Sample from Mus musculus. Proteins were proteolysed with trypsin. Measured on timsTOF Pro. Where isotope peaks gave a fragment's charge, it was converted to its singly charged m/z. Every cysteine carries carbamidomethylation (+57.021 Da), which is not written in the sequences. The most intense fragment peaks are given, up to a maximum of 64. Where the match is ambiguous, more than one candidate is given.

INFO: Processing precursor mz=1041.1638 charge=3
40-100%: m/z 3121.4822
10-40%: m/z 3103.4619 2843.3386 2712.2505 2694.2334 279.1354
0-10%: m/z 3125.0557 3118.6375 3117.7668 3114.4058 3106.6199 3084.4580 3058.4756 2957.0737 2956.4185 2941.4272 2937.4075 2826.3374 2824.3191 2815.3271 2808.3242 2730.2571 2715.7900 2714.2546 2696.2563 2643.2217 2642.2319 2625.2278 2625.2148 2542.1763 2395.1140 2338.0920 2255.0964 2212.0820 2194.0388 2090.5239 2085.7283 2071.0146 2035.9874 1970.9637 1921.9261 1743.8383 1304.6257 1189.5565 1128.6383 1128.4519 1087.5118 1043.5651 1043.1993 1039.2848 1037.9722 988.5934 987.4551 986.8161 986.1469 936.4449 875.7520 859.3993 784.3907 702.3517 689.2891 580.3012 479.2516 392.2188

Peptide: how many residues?
Peptide length = 30 residues.

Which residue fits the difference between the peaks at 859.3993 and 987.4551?
The two peaks differ by 128.0558; this matches glutamine (Q), residue mass 128.0586.

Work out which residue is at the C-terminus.
It is methionine (M).

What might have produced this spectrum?
LADQCTGLQGFLVFHSFGGGTGSGFTSLLM[Oxidation] (confidence 99%)

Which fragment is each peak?
m/z 3121.4822: prec
m/z 2712.2505: b_27-18
m/z 2843.3386: b_28
m/z 2694.2334: y_26
m/z 279.1354: y_2
m/z 2643.2217: b_26
m/z 2395.1140: b_24
m/z 2542.1763: b_25
m/z 479.2516: y_4
m/z 580.3012: y_5
m/z 2338.0920: b_23
m/z 2730.2571: b_27
m/z 2956.4185: b_29
m/z 392.2188: y_3
m/z 2194.0388: b_21
m/z 1921.9261: b_17
m/z 2826.3374: b_28-17
m/z 784.3907: y_7
m/z 987.4551: b_9
m/z 1304.6257: b_12
m/z 2035.9874: b_19
m/z 689.2891: b_6
m/z 2071.0146: y_21-64
m/z 2625.2148: b_26-18
m/z 1189.5565: b_24-17^2
m/z 859.3993: b_8

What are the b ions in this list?
b6, b8, b9, b12, b17, b19, b21, b23, b24, b25, b26, b27, b28 and b29.

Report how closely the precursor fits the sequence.
The calculated m/z comes out at 1041.1634, for an error of +0.3 ppm.